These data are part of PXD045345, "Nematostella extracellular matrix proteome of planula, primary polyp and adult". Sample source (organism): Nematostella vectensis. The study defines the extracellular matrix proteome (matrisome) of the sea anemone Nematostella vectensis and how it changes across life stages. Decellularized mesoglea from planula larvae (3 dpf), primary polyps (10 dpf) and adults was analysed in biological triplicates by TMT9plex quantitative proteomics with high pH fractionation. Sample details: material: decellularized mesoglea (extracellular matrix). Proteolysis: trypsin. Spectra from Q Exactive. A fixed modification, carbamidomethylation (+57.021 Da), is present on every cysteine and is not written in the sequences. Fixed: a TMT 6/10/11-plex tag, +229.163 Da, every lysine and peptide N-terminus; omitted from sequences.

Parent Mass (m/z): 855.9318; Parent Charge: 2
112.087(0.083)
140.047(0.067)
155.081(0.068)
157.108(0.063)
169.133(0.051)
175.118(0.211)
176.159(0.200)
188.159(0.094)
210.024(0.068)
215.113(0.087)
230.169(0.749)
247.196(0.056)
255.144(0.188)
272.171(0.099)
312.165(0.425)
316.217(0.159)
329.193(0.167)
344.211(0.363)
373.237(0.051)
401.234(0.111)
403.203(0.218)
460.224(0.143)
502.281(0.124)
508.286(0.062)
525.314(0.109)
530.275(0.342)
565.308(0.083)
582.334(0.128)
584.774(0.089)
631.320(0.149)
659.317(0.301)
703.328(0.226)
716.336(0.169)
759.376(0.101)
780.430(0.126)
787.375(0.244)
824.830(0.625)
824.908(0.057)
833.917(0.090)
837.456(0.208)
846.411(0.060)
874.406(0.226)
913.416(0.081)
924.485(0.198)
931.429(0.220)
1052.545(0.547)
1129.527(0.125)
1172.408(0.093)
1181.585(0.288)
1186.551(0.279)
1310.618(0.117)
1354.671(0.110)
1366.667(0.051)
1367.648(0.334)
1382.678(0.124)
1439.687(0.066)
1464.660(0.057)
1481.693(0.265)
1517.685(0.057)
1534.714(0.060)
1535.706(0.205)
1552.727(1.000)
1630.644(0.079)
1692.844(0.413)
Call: NGEQ[Deamidated]GASGPTGPVGPR
Certainty: 99%
Monoisotopic mass: 1709.8536 Da; Explained intensity: 64%; Backbone bonds with an ion: 13 of 15; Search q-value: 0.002; From protein: Uncharacterized protein (NEMVEDRAFT_v1g204742, A7S046); Protein's organism: Nematostella vectensis; Observed mass: 1709.849 Da; Order not fixed by the main ion series: P9-T10, P12-V13
Explained peaks: {"R-NH3 immonium": 112.087, "int(GP)": 155.081, "y1-H2O+": 157.108, "y1+": 175.118, "tag ion": 230.169, "y2-NH3+": 255.144, "y2+": 272.171, "y3-NH3+": 312.165, "a1+": 316.217, "y3+": 329.193, "b1+": 344.211, "a2+": 373.237, "b2+": 401.234, "a3+": 502.281, "y5-NH3+": 508.286, "y5+": 525.314, "b3+": 530.275, "y6-NH3+": 565.308, "y6+": 582.334, "a4+": 631.320, "b4+": 659.317, "b5+": 716.336, "a6+": 759.376, "y8+": 780.430, "b6+": 787.375, "y9+": 837.456, "a7+": 846.411, "b7+": 874.406, "b8-H2O+": 913.416, "y10+": 924.485, "b8+": 931.429, "y12+": 1052.545, "b10+": 1129.527, "y13+": 1181.585, "b11+": 1186.551, "y14+": 1310.618, "a13+": 1354.671, "y15+": 1367.648, "b13+": 1382.678, "b14+": 1439.687}